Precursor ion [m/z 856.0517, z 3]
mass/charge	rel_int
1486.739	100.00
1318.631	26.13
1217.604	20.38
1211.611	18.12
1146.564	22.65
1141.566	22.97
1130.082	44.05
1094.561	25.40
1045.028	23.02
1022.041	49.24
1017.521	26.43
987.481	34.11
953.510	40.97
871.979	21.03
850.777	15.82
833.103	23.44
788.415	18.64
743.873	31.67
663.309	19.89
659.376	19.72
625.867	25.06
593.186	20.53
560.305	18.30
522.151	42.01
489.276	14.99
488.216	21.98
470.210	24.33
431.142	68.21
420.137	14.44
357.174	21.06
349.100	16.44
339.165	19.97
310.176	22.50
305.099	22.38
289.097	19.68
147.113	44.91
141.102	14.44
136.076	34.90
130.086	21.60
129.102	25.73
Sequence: (ac)-MMC(cam)GAPSATMPATAETQEVADQVK
Estimated confidence: 99%
Formula: C104H172N28O39S4
Calculated monoisotopic mass: 2565.1219 Da
Bond coverage: 11 of 23
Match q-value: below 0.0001
Protein's organism: Mus musculus
Labelled peaks: y14 (1486.739), y1 (147.113), b4 (522.151), y19^2 (987.481), y14^2 (743.873), y9 (1017.521), y1-H2O (129.102), y10 (1146.564), b2 (305.099), internal PSATM (488.216), y1-NH3 (130.086), b5 (593.186), y11 (1217.604), y6 (659.376), internal C(cam)GA (289.097), y7 (788.415), y5 (560.305), internal MC(cam)G (349.100), internal MC(cam)GA (420.137)

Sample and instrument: Derived from Mus musculus. Recorded for this sample: material: primary myoblasts; genotype: floxed control (Tnf flox); time: 2 days differentiation; extract: nuclear protein fraction. Proteins were cut into peptides with trypsin. Acquisition: HCD on Orbitrap Exploris 480.